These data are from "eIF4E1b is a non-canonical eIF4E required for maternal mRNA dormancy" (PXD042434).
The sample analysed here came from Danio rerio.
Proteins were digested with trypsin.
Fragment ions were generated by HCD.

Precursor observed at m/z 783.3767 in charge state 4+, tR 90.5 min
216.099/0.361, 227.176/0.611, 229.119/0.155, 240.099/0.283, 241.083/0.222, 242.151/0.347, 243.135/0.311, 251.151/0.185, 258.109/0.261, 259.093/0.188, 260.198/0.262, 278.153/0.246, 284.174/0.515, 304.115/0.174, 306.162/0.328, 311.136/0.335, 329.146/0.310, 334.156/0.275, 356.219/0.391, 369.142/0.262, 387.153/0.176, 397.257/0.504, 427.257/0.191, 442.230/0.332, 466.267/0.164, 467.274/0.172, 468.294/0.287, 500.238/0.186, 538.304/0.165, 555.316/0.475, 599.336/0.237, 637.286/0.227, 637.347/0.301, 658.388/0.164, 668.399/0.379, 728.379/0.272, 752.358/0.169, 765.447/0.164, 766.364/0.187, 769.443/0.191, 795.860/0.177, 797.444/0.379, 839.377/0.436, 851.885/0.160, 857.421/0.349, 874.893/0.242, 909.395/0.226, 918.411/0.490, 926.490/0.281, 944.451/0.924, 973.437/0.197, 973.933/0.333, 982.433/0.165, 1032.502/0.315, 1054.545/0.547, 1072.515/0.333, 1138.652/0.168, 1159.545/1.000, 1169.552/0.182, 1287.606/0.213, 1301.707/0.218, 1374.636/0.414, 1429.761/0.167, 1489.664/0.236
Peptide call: LLEAQLEEQLQSASTDSQSQSEEMAHLK, 99%
Mods: none | Chemical formula: C129H212N36O52S | Monoisotopic mass: 3129.4772 Da | Error: +0.2 ppm | Intensity explained: 76% | Backbone bonds with an ion: 25 of 27 | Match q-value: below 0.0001 | Protein: Ribosome-binding protein 1a (rrbp1a, B8A4D7) | Position in protein: 1136-1163 | Protein's organism: Danio rerio | Neutral mass: 3129.478 Da
Matched peaks:
216.10 → int QS
227.18 → b2+
240.10 → int EQ-H2O
241.08 → int EE-H2O
242.15 → int QL
243.14 → int LE
251.15 → int HL
258.11 → int EQ
259.09 → int EE
260.20 → y2+
304.12 → int STD
311.14 → int EAQ-H2O
329.15 → int EAQ
356.22 → b3+
369.14 → int EEQ-H2O
387.15 → int EEQ
397.26 → y3+
427.26 → b4+
442.23 → int LEAQ
468.29 → y4+
500.24 → int QLEE
555.32 → b5+
599.34 → y5+
668.40 → b6+
728.38 → y6+
769.44 → a7+
795.86 → y14++
797.44 → b7+
839.38 → y15++
857.42 → y7+
874.89 → y16++
918.41 → y17++
926.49 → b8+
944.45 → y8+
973.44 → y18-H2O++
973.93 → y18-NH3++
982.43 → y18++
1054.55 → b9+
1072.52 → y9+
1159.55 → y10+
1287.61 → y11+
1374.64 → y12+
1489.66 → y13+